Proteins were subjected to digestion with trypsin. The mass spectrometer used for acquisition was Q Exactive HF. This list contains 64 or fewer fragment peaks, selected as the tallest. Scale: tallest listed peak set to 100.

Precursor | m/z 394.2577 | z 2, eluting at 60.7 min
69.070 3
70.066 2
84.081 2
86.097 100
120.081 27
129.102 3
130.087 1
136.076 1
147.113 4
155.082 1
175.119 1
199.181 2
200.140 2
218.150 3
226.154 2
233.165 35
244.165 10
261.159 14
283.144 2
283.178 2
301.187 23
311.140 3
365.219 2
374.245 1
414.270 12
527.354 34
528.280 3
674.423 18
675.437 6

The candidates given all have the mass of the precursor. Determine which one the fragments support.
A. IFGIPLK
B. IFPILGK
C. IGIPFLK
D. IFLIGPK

Answer: D (IFLIGPK). Matching the b and y ions to the spectrum gives 4 for A, 4 for B, 2 for C and 8 for D.

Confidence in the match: very high, 99%
Assigned peaks:
  70.066 P immonium
  84.081 K-17 immonium
  86.097 L/I immonium
  120.081 F immonium
  129.102 y1-18
  130.087 y1-17
  147.113 y1
  155.082 internal GP
  226.154 y2-18
  233.165 a2
  244.165 y2
  261.159 b2
  283.178 y3-18
  301.187 y3
  374.245 b3
  414.270 y4
  527.354 y5
  674.423 y6